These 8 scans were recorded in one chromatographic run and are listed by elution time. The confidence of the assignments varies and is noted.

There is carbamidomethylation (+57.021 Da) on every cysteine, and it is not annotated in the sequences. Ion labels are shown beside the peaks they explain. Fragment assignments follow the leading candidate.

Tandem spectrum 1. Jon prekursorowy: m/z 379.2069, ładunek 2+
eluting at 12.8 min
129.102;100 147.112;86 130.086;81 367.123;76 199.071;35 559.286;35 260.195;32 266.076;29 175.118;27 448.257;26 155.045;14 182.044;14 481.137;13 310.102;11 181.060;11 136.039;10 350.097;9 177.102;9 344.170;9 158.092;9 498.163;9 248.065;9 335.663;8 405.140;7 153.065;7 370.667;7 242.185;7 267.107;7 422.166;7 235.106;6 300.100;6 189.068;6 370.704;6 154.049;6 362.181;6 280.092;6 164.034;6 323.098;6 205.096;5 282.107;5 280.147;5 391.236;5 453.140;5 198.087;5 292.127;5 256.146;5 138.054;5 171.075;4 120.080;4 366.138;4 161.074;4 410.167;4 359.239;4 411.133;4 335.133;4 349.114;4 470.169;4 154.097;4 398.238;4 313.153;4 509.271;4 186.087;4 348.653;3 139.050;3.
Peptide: no confident match

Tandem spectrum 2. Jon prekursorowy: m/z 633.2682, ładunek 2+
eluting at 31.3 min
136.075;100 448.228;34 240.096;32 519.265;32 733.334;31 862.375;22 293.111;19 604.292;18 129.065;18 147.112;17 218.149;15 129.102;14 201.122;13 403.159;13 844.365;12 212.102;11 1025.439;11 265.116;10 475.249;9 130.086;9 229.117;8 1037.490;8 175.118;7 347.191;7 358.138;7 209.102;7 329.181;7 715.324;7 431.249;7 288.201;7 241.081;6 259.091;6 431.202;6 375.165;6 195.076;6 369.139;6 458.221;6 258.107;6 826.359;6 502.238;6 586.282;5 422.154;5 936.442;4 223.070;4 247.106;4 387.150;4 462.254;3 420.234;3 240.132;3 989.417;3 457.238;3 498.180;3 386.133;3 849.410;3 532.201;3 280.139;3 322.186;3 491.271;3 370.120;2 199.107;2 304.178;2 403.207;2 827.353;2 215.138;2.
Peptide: no reliable match

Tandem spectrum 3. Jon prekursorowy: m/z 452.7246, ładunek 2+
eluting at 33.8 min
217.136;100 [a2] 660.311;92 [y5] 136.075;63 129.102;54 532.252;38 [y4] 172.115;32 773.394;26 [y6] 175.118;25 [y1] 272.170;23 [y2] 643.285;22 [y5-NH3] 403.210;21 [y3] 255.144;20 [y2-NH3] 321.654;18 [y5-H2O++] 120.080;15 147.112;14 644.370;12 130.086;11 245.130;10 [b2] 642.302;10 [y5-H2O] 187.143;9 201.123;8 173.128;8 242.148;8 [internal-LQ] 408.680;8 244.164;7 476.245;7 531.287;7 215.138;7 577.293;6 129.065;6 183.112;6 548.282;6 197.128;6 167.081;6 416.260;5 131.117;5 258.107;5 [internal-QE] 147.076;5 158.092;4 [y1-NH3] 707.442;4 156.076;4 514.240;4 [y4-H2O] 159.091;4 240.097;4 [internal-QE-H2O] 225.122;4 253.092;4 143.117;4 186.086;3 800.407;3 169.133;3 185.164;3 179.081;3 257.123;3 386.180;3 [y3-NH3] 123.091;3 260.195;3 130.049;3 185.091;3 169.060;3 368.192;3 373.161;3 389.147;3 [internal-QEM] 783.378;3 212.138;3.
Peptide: MLQEMPR
ID confidence: highly likely, 90%
Elemental formula: C37H65N11O11S2; Matched intensity: 53%; Protein: Isoform 3 of Titin (Ttn, A2ASS6-3); Organism: Mus musculus

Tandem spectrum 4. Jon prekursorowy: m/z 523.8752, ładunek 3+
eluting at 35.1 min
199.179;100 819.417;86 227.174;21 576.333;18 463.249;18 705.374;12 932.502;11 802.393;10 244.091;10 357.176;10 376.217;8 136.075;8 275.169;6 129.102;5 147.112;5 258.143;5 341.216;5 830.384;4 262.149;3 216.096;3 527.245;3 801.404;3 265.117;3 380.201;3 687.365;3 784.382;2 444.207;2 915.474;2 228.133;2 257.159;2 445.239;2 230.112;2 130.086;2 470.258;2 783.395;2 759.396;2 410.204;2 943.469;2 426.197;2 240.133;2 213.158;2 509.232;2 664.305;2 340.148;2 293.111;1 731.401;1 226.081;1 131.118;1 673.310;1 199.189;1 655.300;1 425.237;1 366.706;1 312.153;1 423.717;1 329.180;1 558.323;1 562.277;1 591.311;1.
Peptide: none found
A peptide near this m/z would explain some peaks: LINELSTQK (2+, m/z 523.30): 147.112 (y1); 227.174 (b2); 275.169 (y2); 341.216 (b3); 376.217 (y3); 463.249 (y4); 470.258 (b4); 576.333 (y5); 705.374 (y6); 819.417 (y7); 932.502 (y8)

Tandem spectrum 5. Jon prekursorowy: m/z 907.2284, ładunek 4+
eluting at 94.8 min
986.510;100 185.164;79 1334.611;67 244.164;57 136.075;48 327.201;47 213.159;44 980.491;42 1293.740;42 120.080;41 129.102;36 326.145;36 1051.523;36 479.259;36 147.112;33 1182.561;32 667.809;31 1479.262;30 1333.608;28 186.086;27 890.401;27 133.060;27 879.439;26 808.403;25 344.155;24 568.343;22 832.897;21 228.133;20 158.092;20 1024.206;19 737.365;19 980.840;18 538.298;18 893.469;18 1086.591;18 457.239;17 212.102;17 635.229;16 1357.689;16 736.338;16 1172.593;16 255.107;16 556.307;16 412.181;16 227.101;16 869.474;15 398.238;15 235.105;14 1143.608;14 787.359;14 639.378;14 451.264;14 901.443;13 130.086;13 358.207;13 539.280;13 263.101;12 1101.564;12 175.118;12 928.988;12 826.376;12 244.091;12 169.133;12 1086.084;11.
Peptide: unknown

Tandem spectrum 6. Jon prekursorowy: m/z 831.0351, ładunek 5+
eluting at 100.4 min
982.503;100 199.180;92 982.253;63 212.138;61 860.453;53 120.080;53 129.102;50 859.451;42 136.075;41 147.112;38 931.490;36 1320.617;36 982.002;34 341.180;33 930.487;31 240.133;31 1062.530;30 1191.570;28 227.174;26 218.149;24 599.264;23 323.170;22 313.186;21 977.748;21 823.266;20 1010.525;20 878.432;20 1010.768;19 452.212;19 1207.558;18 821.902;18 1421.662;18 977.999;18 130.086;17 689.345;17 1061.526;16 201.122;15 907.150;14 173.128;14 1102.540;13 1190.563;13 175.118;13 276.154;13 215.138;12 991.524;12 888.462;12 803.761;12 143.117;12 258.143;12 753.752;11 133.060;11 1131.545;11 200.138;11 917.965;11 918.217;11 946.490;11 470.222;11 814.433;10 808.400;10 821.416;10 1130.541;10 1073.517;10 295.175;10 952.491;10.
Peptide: no confident match

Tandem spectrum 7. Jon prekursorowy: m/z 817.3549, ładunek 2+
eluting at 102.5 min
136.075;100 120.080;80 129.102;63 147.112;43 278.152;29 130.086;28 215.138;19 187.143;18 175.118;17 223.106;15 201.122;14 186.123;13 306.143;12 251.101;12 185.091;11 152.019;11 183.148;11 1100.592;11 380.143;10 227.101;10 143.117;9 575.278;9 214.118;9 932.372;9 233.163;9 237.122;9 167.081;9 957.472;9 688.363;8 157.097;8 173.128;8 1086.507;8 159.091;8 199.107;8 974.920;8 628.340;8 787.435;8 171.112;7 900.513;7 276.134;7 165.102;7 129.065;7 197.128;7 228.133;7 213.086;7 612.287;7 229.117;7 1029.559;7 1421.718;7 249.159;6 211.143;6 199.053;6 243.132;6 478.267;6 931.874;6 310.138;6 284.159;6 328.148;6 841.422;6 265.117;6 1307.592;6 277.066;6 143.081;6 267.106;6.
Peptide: no reliable match

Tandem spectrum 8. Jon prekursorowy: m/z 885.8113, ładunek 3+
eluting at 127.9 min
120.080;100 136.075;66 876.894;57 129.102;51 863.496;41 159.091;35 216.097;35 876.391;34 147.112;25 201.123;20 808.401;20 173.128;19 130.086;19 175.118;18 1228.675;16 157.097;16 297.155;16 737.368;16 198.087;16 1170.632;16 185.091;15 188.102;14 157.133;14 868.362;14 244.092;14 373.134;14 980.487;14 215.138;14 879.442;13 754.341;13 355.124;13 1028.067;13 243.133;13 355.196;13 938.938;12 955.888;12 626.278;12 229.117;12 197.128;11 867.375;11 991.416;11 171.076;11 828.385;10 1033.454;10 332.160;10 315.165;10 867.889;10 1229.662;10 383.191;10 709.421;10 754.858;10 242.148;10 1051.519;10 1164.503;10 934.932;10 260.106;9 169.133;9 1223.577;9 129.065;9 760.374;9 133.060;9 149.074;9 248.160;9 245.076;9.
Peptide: unknown

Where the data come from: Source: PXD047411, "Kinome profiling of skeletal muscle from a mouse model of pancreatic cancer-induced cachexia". The biological material was derived from Mus musculus. The study examines how pancreatic cancer-induced cachexia changes the active kinome of skeletal muscle. Mice received orthotopic pancreatic cancer cells or a sham surgery. Quadriceps muscle was collected when tumour-bearing mice showed cachexia and was profiled by kinase inhibitor bead enrichment and LC-MS/MS. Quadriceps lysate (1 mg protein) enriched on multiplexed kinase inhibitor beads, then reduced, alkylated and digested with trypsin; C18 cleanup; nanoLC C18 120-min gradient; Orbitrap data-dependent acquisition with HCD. Recorded for this sample: strain: C57BL/6J; material: quadriceps muscle; extract: multiplexed kinase inhibitor bead enrichment. Proteolysis was carried out with trypsin. These are HCD spectra acquired on Q Exactive HF.